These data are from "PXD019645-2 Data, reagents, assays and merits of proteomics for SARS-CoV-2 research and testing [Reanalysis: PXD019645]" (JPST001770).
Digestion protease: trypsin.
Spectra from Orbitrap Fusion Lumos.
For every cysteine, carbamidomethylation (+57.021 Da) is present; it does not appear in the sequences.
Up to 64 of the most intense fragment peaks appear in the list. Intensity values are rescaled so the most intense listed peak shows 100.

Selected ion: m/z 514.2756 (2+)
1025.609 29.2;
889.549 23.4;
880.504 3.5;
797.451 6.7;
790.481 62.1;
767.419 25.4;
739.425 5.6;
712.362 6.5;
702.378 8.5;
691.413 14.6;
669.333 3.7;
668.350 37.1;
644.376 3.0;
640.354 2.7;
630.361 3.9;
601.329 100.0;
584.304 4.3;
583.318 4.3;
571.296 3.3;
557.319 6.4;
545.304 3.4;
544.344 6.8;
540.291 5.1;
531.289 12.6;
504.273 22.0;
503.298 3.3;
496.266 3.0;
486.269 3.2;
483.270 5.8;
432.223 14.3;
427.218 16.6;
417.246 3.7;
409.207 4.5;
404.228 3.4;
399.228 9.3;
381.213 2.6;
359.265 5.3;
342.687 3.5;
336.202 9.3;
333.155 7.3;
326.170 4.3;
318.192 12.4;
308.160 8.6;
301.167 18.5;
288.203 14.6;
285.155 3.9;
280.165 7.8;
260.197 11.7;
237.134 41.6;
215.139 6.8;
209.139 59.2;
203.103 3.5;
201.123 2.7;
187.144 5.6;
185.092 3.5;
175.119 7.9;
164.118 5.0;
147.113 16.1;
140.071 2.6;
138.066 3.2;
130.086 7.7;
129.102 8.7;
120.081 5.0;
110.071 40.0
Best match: EPSISPEIR
ID confidence: 65%
Other candidates: EPSIPSEIR 25%
The peaks leave doubt about the order of one residue pair.
Neutral mass: 1026.537 Da
Peak identities (best match):
175.119 → y1
288.203 → y2
301.167 → y5(2+)
409.207 → b4-H2O
417.246 → y3
427.218 → b4
583.318 → y5-H2O
584.304 → y5-NH3
601.329 → y5